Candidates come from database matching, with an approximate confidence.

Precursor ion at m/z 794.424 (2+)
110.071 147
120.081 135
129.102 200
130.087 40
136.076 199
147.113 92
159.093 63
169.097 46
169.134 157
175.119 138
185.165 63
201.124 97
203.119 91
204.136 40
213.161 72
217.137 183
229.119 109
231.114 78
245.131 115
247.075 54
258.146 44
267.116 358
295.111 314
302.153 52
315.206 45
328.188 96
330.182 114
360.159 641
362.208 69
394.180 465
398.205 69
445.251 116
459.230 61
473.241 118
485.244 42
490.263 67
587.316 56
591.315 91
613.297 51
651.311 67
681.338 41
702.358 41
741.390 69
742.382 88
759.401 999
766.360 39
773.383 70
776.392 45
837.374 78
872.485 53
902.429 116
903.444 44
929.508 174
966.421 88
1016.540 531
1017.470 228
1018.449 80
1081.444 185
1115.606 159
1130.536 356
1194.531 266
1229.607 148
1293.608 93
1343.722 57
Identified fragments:
y7	759.401
b3	360.159
y10	1016.540
y1-H2O	129.102
a2	217.137
y9	929.508
y11	1115.606
b4	473.241
a4	445.251
b2	245.131
int(DLV)	328.188
y1	147.113
y5	591.315
y7-NH3	742.382
y3	362.208
y7-H2O	741.390
int(PATQ)	398.205
y4	490.263
int(MDLV)	459.230
y13	1343.722
y8	872.485
int(PATQSQ)	613.297
y2-NH3	258.146
y1-NH3	130.087
Rank 1: LMDLVSGIPATQSQK
Confidence in the match: 0.99
Not ruled out: -
Elemental formula: C68H118N18O23S
Monoisotopic mass: 1586.8338 Da
Protein: Laminin subunit beta-3 (LAMB3, Q13751)
Protein positions: 193-207
Species: Homo sapiens
Precursor neutral mass: 1586.833 Da

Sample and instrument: The biological material was derived from Homo sapiens. Recorded for this sample: material: integrin adhesion complexes from keratinocytes; time: 72 h culture; extract: DTBP-crosslinked integrin adhesion complex isolation, in-gel trypsin digestion. Protease: trypsin. Acquired on Q Exactive HF.